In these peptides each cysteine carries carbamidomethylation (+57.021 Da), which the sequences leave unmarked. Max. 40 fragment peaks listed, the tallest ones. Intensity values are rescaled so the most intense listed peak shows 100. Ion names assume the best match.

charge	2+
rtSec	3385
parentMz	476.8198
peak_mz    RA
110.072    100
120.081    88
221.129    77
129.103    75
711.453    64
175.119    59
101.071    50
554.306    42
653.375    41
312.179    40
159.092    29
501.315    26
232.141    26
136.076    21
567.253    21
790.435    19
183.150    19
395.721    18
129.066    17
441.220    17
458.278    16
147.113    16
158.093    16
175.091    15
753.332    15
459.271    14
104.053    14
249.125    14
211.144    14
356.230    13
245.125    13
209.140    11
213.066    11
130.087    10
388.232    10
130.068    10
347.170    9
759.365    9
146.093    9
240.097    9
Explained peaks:
175.12 → y1
232.14 → y2
388.23 → y4
501.32 → y5
711.45 → y7
356.23 → y7++
158.09 → y1-NH3
Suggested sequence: KIPIIVGGR
Confidence: very high
Chemical formula: C44H81N13O10 | Error: +2.2 ppm | Explained intensity: 20% | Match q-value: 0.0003 | Residues whose order the peaks leave open: K1-I2, P3-I4, V6-G7
Probably mixed in: TFQQDQDTFHVIEHR (4+), giving b2 249.13, y2 312.18, y3 441.22, y4 554.31, y5 653.38, y6 790.44

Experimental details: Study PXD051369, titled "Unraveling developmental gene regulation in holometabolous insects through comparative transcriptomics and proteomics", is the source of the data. This sample is of Bombyx mori origin. The sample: material: whole animal; time: pupa, day 3 post-pupation; stage: pupa. Enzymatic digestion was performed using trypsin. MS2 spectra: HCD, acquired on Orbitrap Exploris 480.